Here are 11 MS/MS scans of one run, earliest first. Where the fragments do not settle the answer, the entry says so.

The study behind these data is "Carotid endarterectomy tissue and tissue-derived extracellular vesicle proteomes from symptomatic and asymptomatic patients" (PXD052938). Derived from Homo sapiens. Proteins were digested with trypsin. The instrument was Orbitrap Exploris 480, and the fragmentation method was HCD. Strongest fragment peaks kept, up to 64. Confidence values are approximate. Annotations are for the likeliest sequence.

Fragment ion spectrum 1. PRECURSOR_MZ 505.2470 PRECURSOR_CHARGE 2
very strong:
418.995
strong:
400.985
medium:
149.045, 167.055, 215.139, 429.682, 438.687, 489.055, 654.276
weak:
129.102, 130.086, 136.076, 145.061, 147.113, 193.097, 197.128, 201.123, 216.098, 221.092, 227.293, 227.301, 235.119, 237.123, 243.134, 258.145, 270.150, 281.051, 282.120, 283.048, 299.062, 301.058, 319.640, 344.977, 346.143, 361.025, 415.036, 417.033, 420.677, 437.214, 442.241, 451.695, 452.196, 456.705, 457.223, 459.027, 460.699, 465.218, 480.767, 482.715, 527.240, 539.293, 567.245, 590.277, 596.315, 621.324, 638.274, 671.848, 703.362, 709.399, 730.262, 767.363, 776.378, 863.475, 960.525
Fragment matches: 129.102 (y1-H2O), 130.086 (y1-NH3), 147.113 (y1), 215.139 (a2), 243.134 (b2), 567.245 (y5), 590.277 (y6-CH4SO), 654.276 (y6), 703.362 (y7-CH4SO), 767.363 (y7)
Interpretation: ELLSSDAM(ox)K (0.90)
PTMs: oxidation on M8
Calculated mass: 1008.4798 Da
Bonds covered: 4 of 8
From protein: Inositol polyphosphate-5-phosphatase A (INPP5A, Q14642)
Protein positions: 74-82
Species: Homo sapiens

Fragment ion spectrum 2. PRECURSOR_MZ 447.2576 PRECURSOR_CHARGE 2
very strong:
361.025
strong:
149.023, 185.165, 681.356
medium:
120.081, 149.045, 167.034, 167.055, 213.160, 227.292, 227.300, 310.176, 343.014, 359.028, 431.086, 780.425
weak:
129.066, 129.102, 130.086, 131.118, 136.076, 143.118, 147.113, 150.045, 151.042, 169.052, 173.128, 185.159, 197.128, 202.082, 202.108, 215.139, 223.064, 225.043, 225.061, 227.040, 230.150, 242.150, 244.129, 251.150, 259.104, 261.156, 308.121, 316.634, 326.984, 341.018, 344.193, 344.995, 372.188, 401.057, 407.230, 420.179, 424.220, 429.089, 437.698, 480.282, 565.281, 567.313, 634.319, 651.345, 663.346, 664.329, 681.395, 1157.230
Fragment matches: 129.102 (y1-H2O), 130.086 (y1-NH3), 136.076 (imm(Y)), 147.113 (y1), 185.165 (a2), 213.160 (b2), 259.104 (internal NSG), 310.176 (y2), 372.188 (internal NSGI), 480.282 (y4), 567.313 (y5), 663.346 (y6-H2O), 664.329 (y6-NH3), 681.356 (y6), 780.425 (y7)
Interpretation: LVNSGIYK (0.99)
PTMs: none
Calculated mass: 892.5018 Da
Bonds covered: 6 of 7
From protein: Anoctamin-6 (ANO6, Q4KMQ2)
Protein positions: 235-242
Species: Homo sapiens

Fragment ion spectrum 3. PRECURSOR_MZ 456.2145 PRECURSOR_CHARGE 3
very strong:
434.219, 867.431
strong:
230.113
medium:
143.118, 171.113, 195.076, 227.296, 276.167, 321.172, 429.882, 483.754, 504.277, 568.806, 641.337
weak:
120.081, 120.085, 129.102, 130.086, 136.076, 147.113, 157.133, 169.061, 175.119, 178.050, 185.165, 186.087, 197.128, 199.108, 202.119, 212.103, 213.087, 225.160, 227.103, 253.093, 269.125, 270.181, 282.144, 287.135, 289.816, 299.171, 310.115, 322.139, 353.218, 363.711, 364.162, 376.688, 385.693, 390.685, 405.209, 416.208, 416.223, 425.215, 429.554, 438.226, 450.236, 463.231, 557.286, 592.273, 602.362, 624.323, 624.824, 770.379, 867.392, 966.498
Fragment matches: 129.102 (y1-H2O), 130.086 (y1-NH3), 136.076 (imm(Y)), 147.113 (y1), 363.711 (y6++)
Interpretation: M(ox)TNYDVEHTIK (0.60); alternatively something unlisted (0.40)
Apparently also in the isolation window: TQGLVPEHVETR, 3+, precursor 455.91. Ions: 175.119 (y1), 230.113 (b2), 276.167 (y2), 287.135 (b3), 405.209 (y3), 504.277 (y4), 641.337 (y5), 770.379 (y6), 867.431 (y7), 966.498 (y8)

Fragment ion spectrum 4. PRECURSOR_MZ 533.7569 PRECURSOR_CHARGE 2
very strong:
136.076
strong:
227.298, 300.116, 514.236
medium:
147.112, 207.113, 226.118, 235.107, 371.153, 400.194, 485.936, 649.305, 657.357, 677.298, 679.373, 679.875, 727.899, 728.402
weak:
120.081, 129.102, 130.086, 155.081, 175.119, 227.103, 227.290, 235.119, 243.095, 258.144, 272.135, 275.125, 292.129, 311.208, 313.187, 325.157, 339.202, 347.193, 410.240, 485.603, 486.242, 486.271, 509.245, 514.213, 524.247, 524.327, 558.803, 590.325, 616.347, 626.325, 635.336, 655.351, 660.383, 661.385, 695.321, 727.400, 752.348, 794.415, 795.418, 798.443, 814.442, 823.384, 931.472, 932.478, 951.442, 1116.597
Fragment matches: 226.118 (y2-H2O), 227.103 (y2-NH3), 509.245 (b5), 695.321 (b6), 752.348 (b7), 823.384 (b8), 951.442 (b9)
Interpretation: GNTHVWGAQP (0.90)
PTMs: none
Calculated mass: 1065.4992 Da
Bonds covered: 5 of 9
From protein: Sushi domain-containing protein 2 (SUSD2, Q9UGT4)
Protein positions: 813-822
Species: Homo sapiens
Apparently also in the isolation window: RDQNYPGAIAIHHPNVAEK, 4+, precursor 533.28. Ions: 147.112 (y1), 272.135 (b2), 347.193 (y3), 400.194 (b3), 514.236 (b4), 657.357 (y6), 677.298 (b5), 794.415 (y7), 931.472 (y8)

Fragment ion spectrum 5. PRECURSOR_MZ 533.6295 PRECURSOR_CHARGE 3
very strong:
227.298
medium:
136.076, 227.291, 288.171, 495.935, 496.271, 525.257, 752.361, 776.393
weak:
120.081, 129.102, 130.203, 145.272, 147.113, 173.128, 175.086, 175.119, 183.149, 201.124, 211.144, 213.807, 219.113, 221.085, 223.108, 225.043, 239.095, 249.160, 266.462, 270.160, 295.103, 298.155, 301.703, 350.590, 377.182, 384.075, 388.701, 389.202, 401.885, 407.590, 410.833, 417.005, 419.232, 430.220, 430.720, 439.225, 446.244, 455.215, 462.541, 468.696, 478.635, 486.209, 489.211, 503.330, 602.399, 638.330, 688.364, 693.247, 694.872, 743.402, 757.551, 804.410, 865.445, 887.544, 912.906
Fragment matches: 129.102 (y1-H2O), 147.113 (y1), 183.149 (a2), 211.144 (b2), 301.703 (y5++), 495.935 (y14+++), 496.271 (y14+++ M+1), 503.330 (y4), 602.399 (y5), 638.330 (y12++), 694.872 (y13++), 743.402 (y14++)
Interpretation: IPIEDGSGEVVLSRK (0.90)
PTMs: none
Calculated mass: 1597.8675 Da
Bonds covered: 6 of 14
From protein: Complement C3 (C3, P01024)
Protein positions: 291-305
Species: Homo sapiens

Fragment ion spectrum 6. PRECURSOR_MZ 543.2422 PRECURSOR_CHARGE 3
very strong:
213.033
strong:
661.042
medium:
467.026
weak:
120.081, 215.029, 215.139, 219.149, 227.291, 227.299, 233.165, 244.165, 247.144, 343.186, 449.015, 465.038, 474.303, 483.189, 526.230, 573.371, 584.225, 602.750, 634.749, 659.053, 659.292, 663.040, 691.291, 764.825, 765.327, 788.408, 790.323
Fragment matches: 120.081 (imm(F)), 219.149 (a2), 244.165 (y2), 247.144 (b2), 584.225 (y9++), 602.750 (y10-CH4SO++), 634.749 (y10++), 659.292 (y11-CH4SO++), 691.291 (y11++), 764.825 (y12++), 765.327 (y12++ M+1), 790.323 (y6)
Interpretation: VFITDDFHDM(ox)M(ox)PK (0.90)
PTMs: oxidation on M10 and oxidation on M11
Calculated mass: 1626.7058 Da
Bonds covered: 6 of 12
From protein: Endoplasmin (HSP90B1, P14625)
Protein positions: 416-428
Species: Homo sapiens

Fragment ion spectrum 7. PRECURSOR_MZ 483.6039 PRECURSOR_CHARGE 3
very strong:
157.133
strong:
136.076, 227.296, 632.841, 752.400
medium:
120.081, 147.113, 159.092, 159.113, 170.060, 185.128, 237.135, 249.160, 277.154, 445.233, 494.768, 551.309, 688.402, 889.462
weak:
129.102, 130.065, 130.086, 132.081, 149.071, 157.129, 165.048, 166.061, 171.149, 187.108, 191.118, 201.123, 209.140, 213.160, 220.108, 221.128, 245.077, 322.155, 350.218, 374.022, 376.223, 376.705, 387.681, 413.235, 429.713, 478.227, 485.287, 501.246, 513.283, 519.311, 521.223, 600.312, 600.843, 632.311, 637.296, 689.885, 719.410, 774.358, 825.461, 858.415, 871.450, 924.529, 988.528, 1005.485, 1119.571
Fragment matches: 120.081 (imm(F)), 129.102 (y1-H2O), 130.086 (y1-NH3), 136.076 (imm(Y)), 147.113 (y1), 157.133 (a2), 185.128 (b2), 209.140 (internal VH-CO), 213.160 (internal IV), 237.135 (internal VH), 249.160 (internal LY-CO), 277.154 (internal LY), 350.218 (internal IVH), 376.223 (internal YIV), 376.705 (y6++), 413.235 (y7-CH4SO++), 445.233 (y7++), 494.768 (y8++), 513.283 (internal YIVH), 519.311 (y9-CH4SO++), 551.309 (y9++), 600.843 (y10-CH4SO++), 632.841 (y10++), 688.402 (y6-CH4SO), 752.400 (y6), 825.461 (y7-CH4SO), 871.450 (y7-H2O), 889.462 (y7), 924.529 (y8-CH4SO), 988.528 (y8)
Interpretation: ALYIVHPTM(ox)FIK (0.99)
PTMs: oxidation on M9
Calculated mass: 1447.7897 Da
Bonds covered: 6 of 11
From protein: Rho GTPase-activating protein 1 (ARHGAP1, Q07960)
Protein positions: 157-168
Species: Homo sapiens

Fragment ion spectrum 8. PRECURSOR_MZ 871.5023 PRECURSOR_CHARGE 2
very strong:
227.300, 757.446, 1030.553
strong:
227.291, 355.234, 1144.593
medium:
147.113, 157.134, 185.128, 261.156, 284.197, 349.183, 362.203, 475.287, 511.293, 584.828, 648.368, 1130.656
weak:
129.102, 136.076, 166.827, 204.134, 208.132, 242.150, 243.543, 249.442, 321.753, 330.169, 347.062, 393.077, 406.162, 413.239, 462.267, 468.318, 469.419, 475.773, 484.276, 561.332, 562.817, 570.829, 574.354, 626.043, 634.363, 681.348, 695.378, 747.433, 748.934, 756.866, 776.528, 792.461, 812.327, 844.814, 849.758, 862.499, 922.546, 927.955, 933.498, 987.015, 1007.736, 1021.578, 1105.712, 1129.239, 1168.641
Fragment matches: 129.102 (y1-H2O), 147.113 (y1), 204.134 (y2), 261.156 (y3), 362.203 (y4), 475.287 (y5), 475.773 (b8++), 511.293 (b9++), 574.354 (y6), 584.828 (b10++), 634.363 (b11++), 748.934 (y14-NH3++), 757.446 (y14++), 792.461 (y8), 862.499 (prec-H2O++), 1021.578 (b9), 1130.656 (y11), 1168.641 (b10)
Interpretation: LDQRVPQIAFVITGGK (0.99)
PTMs: none
Calculated mass: 1740.9887 Da
Bonds covered: 10 of 15
From protein: Collagen alpha-3(VI) chain (COL6A3, P12111)
Protein positions: 1739-1754
Species: Homo sapiens
Apparently also in the isolation window: AIVAIENPADVSVISSR, 2+, precursor 870.98. Ions: 185.128 (b2), 284.197 (b3), 349.183 (y3), 355.234 (b4), 462.267 (y4), 468.318 (b5), 561.332 (y5), 648.368 (y6), 747.433 (y7), 933.498 (y9), 1030.553 (y10), 1144.593 (y11)

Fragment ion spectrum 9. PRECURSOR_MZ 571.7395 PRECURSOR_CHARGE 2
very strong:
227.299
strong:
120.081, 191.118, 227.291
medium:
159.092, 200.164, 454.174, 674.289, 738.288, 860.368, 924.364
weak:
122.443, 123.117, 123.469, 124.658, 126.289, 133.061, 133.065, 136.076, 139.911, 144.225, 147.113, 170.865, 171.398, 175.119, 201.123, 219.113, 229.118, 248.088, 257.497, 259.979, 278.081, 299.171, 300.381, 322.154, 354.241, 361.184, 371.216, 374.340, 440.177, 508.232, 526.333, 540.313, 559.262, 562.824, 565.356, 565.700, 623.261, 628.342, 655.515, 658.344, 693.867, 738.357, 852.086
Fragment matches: 120.081 (imm(F)), 159.092 (imm(W)), 175.119 (y1), 191.118 (a2), 219.113 (b2), 322.154 (y2), 454.174 (y6-NH3++), 508.232 (y3), 559.262 (y4-CH4SO), 623.261 (y4), 674.289 (y5-CH4SO), 738.288 (y5), 860.368 (y6-CH4SO), 924.364 (y6)
Interpretation: AFWDDWM(ox)R (0.99)
PTMs: oxidation on M7
Calculated mass: 1141.4651 Da
Bonds covered: 6 of 7
From protein: Alpha-1,3-mannosyl-glycoprotein 2-beta-N-acetylglucosaminyltransferase (MGAT1, P26572)
Protein positions: 286-293
Species: Homo sapiens

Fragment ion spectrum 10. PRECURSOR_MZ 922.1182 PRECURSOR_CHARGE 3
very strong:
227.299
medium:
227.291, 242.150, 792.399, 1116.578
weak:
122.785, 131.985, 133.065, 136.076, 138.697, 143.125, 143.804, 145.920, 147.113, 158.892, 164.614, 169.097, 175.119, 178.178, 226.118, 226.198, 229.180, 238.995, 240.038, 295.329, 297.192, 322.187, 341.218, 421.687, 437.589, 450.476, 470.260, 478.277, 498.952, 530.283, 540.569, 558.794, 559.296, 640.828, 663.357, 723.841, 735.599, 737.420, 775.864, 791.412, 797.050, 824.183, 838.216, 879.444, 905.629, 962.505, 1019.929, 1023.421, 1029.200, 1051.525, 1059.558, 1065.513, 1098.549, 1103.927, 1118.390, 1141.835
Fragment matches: -
Interpretation: no confident match

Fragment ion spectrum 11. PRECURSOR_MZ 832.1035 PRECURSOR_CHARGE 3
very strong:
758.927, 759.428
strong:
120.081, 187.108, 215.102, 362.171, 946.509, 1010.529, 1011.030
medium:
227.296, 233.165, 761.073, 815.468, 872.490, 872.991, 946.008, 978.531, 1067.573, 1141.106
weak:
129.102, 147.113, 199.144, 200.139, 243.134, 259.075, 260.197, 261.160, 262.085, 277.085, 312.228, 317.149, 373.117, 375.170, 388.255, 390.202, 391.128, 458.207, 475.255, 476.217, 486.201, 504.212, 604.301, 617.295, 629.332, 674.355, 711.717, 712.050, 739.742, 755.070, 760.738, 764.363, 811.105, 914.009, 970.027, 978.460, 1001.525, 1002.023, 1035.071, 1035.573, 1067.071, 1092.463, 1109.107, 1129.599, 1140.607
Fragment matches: 120.081 (imm(F)), 129.102 (y1-H2O), 147.113 (y1), 187.108 (a2), 199.144 (internal VV), 215.102 (b2), 233.165 (internal FL-CO), 243.134 (internal LE), 259.075 (internal EM(ox)-H2O), 260.197 (y2), 261.160 (internal FL), 262.085 (internal M(ox)N), 277.085 (internal EM(ox)), 362.171 (b3), 373.117 (internal EM(ox)N-H2O), 375.170 (internal M(ox)NI), 388.255 (y3), 390.202 (internal FLE), 391.128 (internal EM(ox)N), 475.255 (b4), 504.212 (internal LEM(ox)N), 604.301 (b5), 711.717 (y18+++), 712.050 (y18+++ M+1), 758.927 (y13++), 759.428 (y13++ M+1), 760.738 (y19+++), 761.073 (y19+++ M+1), 815.468 (y7), 872.490 (y15++), 872.991 (y15++ M+1), 914.009 (y16-CH4SO++), 946.008 (y16++), 946.509 (y16++ M+1), 978.460 (b8), 978.531 (y17-CH4SO++), 1001.525 (y17-H2O++), 1002.023 (y17-NH3++), 1010.529 (y17++), 1011.030 (y17++ M+1), 1035.071 (y18-CH4SO++), 1035.573 (y18-CH4SO++ M+1), 1067.071 (y18++), 1140.607 (y19++)
Interpretation: DVFLEM(ox)NIPYSVVRGEQIQLK (0.99)
PTMs: oxidation on M6
Calculated mass: 2493.2937 Da
Bonds covered: 10 of 20
From protein: Complement C5 (C5, P01031)
Protein positions: 822-842
Species: Homo sapiens